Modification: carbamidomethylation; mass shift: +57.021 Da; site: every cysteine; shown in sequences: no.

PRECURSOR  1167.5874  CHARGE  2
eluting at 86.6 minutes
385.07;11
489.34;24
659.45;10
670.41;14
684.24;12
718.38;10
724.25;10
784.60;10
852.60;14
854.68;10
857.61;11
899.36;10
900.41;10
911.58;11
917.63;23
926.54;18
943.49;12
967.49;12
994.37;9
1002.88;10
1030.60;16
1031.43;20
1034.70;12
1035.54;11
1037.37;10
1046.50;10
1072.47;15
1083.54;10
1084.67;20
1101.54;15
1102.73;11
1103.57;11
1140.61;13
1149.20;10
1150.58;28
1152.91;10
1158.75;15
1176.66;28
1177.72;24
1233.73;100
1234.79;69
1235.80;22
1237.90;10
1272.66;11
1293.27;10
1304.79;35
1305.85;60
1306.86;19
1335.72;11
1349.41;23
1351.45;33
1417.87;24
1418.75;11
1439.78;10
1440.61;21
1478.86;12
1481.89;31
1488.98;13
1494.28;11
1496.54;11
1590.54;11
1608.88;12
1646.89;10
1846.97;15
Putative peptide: AEAEGAESTAIAGPINYTVTVGGR - fairly high
Formula: C99H160N28O37
Matched intensity: 38%
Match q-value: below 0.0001
Protein: Oxaloacetate decarboxylase (H641_04583, U1FCV3)
Protein positions: 465-488
Protein's organism: Cutibacterium granulosum
Assignments: y5 489.34 | y8 852.60 | y11 1176.66 | y12 1233.73 | y13 1304.79 | y14 1417.87 | y15 1488.98 | y20²⁺ 967.49 | b11 1030.60 | b12 1101.54 | b10-H2O 899.36 | b12-H2O 1083.54 | b13-H2O 1140.61 | b12+i 1102.73 | y11+i 1177.72 | y12+i 1234.79 | y14+i 1418.75

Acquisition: Source organism: Cutibacterium granulosum DSM 20700. Peptides were generated by digestion with trypsin. Instrument and fragmentation method: Orbitrap Fusion Lumos, CID. Expect fragment mass errors of up to 0.5 m/z.